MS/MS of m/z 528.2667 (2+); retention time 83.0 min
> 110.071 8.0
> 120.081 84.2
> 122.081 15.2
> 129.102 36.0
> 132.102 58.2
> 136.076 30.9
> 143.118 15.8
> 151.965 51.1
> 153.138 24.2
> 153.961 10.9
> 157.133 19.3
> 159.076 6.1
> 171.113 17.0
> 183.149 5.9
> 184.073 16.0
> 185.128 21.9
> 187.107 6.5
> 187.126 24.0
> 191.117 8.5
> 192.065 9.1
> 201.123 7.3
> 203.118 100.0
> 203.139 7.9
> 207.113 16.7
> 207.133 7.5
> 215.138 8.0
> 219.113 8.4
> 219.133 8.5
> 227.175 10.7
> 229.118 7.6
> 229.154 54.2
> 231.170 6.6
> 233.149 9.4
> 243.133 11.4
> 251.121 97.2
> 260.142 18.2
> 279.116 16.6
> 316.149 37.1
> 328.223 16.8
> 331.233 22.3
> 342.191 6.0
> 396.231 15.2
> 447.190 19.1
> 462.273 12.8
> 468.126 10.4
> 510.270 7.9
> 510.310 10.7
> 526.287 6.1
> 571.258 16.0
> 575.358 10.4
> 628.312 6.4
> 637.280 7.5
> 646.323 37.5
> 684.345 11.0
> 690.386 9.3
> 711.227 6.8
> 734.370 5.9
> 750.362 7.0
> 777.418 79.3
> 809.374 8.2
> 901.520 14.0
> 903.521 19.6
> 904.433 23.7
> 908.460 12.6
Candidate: FMSDLMKAL (very high, 99%)
PTMs: none | Elemental formula: C47H78N10O13S2 | Precursor mass error: -0.3 ppm | Bond coverage: 8 of 8 | Taxon: Homo sapiens | Observed mass: 1054.519 Da | Residues the ladder does not order: none
Fragment matches:
120.081: F immonium
132.102: y1
185.128: y2-18
203.139: y2
251.121: a2
279.116: b2
316.149: internal SDL
331.233: y3
447.190: internal MSDL
462.273: y4
575.358: y5
690.386: y6
777.418: y7
908.460: y8

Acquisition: The sample analysed here came from Homo sapiens. The study asks whether proteasome-catalyzed peptide cis-splicing generates HLA class I-bound HIV-1 epitopes on infected cells. HLA-I peptides were immunoprecipitated from HIV-1-infected and uninfected human cell lines (C8166 T cells and CD4.221 single HLA allele transfectants) and sequenced de novo by LC-MS/MS to find spliced viral peptides. Recorded for this sample: strain: CD4.221 HLA-C*03:03 transfectant; material: B cell line cells; treatment: HIV-1 NL4-3 infection; extract: HLA class I-bound peptides (W6/32 immunoprecipitation). Measurement was carried out with no protease digestion. The instrument used was Orbitrap Fusion Lumos.